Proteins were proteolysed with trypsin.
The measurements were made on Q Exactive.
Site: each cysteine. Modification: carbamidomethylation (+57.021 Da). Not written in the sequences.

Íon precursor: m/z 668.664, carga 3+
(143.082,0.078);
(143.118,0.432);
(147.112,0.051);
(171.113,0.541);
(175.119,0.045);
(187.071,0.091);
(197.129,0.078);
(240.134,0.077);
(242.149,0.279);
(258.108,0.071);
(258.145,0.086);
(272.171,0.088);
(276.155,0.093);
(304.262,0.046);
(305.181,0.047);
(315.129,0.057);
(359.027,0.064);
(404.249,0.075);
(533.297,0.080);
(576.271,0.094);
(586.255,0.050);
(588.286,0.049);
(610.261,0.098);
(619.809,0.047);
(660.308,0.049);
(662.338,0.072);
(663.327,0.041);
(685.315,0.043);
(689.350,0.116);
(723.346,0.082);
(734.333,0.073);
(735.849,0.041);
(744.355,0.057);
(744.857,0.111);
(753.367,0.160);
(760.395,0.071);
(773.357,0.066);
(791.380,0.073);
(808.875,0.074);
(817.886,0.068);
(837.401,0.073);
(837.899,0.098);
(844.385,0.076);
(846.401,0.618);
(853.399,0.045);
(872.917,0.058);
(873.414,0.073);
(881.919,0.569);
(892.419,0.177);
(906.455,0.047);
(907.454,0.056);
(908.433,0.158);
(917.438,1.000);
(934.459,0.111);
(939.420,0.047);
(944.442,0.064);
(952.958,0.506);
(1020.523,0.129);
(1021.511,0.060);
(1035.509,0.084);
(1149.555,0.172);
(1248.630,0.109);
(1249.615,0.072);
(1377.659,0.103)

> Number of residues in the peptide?
18 residues in total.

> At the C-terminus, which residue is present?
K = lysine.

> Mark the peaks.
{"147.11": "y1", "276.16": "y2", "404.25": "y3", "533.30": "y4", "662.34": "y5", "791.38": "y6", "892.42": "y7", "1020.52": "y8", "1149.56": "y9", "1248.63": "y10", "1377.66": "y11", "689.35": "y11++", "753.37": "y12++", "817.89": "y13++", "846.40": "y14++", "881.92": "y15++", "588.29": "y15+++", "917.44": "y16++", "952.96": "y17++", "171.11": "b2", "242.15": "b3", "258.15": "y2-H2O", "773.36": "y6-H2O", "744.36": "y12-H2O++", "744.86": "y12-NH3++", "808.88": "y13-H2O++", "837.90": "y14-NH3++", "872.92": "y15-H2O++", "873.41": "y15-NH3++", "908.43": "y16-H2O++", "944.44": "y17-NH3++", "837.40": "b9-H2O", "143.12": "a2", "143.08": "internal AA", "187.07": "internal GE", "258.11": "internal EQ", "315.13": "internal GEQ"}

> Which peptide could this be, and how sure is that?
VAAAGEQEVEKTEEEKEK
Probability correct: 99%